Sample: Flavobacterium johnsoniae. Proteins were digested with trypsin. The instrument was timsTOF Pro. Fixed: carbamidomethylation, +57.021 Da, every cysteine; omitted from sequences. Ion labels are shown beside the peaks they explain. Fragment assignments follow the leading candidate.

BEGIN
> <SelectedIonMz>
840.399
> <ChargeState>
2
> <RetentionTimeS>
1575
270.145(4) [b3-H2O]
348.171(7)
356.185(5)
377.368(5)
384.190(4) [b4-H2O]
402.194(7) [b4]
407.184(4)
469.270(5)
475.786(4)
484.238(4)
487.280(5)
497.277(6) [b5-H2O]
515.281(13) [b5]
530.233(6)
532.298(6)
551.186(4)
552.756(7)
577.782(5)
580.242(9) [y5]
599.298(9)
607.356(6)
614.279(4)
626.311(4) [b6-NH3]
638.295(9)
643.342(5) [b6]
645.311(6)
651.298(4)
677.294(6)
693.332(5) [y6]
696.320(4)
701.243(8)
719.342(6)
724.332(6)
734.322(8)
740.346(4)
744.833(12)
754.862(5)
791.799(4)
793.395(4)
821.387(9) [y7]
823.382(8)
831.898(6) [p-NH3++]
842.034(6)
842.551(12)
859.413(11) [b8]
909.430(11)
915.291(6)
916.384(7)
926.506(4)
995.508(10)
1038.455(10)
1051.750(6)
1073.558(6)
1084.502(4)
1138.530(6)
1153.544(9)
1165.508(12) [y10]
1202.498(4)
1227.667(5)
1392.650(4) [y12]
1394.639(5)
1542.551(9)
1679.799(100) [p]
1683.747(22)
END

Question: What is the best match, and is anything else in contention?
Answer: SSINLQESQLSGCEK (confidence 0.99)

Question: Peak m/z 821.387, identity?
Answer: The ion observed at m/z 821.387 is y7. It represents the last 7 residues (QLSGCEK), charge 1+.

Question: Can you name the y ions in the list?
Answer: y5, y6, y7, y10 and y12.

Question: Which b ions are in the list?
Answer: b4, b5, b6 and b8.

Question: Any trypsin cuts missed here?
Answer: No, none.